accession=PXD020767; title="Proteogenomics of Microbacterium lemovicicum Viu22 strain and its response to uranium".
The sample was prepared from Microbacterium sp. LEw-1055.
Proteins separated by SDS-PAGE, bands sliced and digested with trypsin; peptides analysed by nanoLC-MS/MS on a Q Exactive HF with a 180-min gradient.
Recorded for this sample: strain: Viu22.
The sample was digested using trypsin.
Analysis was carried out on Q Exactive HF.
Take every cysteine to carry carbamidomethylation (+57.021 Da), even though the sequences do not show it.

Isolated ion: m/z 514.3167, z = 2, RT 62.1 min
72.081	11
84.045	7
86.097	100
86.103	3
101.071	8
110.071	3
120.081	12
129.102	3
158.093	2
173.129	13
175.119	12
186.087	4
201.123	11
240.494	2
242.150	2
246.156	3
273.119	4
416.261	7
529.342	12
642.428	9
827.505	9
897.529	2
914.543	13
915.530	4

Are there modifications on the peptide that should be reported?
No reportable modification.

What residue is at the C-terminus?
Arginine, symbol R.

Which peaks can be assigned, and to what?
175.119 = y1 +R, 416.261 = y3 +QL, 529.342 = y4 +I, 642.428 = y5 +L, 827.505 = y7 +GQ, 914.543 = y8 +S, 201.123 = b2 +IS, 158.093 = y1-NH3, 173.129 = a2, 186.087 = internal GQ, 242.150 = internal QL, 273.119 = internal SGQ, 84.045 = immonium Q-NH3, 86.097 = immonium L/I, 101.071 = immonium Q

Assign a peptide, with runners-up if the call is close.
1. ISGQLIQLR (firm, 99%)

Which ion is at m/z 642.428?
m/z 642.428 is identified as y5, representing the last 5 residues (LIQLR), charge 1+.

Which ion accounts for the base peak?
The ion immonium L/I accounts for m/z 86.097: the immonium ion of leucine or isoleucine.

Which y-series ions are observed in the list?
y1, y3, y4, y5, y7 and y8.